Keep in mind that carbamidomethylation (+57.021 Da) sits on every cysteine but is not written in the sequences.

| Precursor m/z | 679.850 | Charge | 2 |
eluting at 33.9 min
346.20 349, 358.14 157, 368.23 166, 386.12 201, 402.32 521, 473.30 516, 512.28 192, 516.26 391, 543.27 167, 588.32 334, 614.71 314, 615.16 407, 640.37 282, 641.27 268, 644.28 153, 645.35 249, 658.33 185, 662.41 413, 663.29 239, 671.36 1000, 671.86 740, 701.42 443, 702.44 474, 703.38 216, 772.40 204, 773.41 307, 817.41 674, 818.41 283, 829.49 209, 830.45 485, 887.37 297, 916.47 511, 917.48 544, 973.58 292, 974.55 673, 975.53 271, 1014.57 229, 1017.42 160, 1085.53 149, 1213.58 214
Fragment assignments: y3 346.20; a5 358.14; b5-H2O 368.23; b5 386.12; b7-H2O 512.28; y5 516.26; b9-H2O 640.37; y7 644.28; b9 658.33; y8 701.42; y9 772.40; y10 829.49; y11 916.47; y12 973.58; y15-NH3 1213.58
Top candidate: AGGSLGSGAGGAGIAQK [confident]
PTMs: none
Intensity explained: 28%
Taxon: Prymnesium parvum

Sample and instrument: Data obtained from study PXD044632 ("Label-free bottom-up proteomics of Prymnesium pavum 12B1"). The sample under study is from Prymnesium parvum. Sample details: strain: 12B1; material: lyophilized cell pellet; extract: tryptic peptides (urea/SDS lysate). The peptides result from digestion with trypsin. Spectra from Orbitrap Fusion, fragmentation method CID. Fragment m/z values are accurate only to about 0.5.